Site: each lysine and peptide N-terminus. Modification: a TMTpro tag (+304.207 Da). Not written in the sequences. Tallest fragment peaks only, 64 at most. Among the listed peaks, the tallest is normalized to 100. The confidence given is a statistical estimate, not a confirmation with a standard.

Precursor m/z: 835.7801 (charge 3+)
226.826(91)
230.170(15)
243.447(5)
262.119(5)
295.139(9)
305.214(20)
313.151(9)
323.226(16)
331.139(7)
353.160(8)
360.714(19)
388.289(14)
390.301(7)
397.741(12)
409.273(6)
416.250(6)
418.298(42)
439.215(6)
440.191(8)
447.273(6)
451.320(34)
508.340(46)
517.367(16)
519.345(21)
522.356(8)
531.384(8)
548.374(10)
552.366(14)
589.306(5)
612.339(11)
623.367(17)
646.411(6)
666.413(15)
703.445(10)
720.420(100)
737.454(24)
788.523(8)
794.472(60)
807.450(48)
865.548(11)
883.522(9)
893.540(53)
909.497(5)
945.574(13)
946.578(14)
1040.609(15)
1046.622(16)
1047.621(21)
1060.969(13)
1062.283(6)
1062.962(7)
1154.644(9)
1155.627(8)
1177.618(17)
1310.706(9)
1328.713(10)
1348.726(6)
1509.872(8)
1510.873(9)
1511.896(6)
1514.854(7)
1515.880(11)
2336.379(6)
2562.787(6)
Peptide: ITFAGVFNSSPSWSPDGK (confidence 99%)
Modifications: only the fixed ones
Calculated monoisotopic mass: 2504.3197 Da
Error: -0.5 ppm
Matched intensity: 55%
Bond coverage: 14 of 17
Protein: Tol-Pal system protein TolB (tolB, Q6MRB2)
Location: 350-367
Neutral mass: 2504.318 Da
Residues whose order the peaks leave open: P11-W13
Interpreted peaks: y1 +K at 451.32, y2 +G at 508.34, y3 +D at 623.37, y4 +P at 720.42, y4++ at 360.71, y5 +S at 807.45, y8 +PSW at 1177.62, y8++ at 589.31, b1 +I at 418.30, b2 +T at 519.35, b3 +F at 666.41, b4 +A at 737.45, b5 +G at 794.47, b6 +V at 893.54, b7 +F at 1040.61, b8 +N at 1154.64, b10 +SS at 1328.71, b10-H2O at 1310.71, a1 at 390.30, a6 at 865.55, int(FN) at 262.12, tag ion at 305.21

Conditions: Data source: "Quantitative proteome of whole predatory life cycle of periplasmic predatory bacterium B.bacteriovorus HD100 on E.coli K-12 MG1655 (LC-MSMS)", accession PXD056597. The sample was sourced from Bdellovibrio bacteriovorus HD100. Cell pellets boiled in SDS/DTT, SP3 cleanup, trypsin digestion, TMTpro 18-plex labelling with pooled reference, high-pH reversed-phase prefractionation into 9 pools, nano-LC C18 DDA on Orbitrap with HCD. Recorded for this sample: strain: HD100 and K-12 MG1655; material: cell pellet; genotype: wild type; medium: Ca/HEPES buffer. Proteins were proteolysed with trypsin. The peptides were measured on Orbitrap Fusion Lumos.